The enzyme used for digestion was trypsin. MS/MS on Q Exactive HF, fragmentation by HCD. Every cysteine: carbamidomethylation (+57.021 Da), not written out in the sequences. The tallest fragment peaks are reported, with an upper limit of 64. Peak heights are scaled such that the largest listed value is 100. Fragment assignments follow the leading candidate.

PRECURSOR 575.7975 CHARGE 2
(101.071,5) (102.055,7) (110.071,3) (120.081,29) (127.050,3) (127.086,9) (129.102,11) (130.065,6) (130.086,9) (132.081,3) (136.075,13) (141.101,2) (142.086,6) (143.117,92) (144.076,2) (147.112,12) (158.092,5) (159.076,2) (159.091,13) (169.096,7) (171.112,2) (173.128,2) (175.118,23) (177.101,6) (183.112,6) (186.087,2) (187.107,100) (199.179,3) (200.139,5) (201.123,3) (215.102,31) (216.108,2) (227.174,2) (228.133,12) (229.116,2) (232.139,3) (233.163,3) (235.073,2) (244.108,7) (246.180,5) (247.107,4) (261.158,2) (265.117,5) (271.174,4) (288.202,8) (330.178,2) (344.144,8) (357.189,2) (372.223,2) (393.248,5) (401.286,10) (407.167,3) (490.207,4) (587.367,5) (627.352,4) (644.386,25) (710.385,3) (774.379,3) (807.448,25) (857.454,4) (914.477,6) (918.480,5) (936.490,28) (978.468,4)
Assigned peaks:
- y1 +R, 175.118
- y2 +L, 288.202
- y3 +I, 401.286
- y4 +W, 587.367
- y5 +G, 644.386
- y6 +Y, 807.448
- y7 +E, 936.490
- b2 +DV, 215.102
- b3 +E, 344.144
- y1-17, 158.092
- y2-17, 271.174
- y7-18, 918.480
- a2, 187.107
- int IL-28, 199.179
- int VE-28, 201.123
- int IL, 227.174
- int VE, 229.116
- int GW, 244.108
- int GWI, 357.189
- int YGW, 407.167
- imm. E, 102.055
- imm. Y, 136.075
- imm. W, 159.091
Candidate: DVEYGWILR, probability 0.99
Elemental formula: C54H79N13O15; Matched intensity: 52%; Bonds covered: 7 of 8; Neutral mass: 1149.580 Da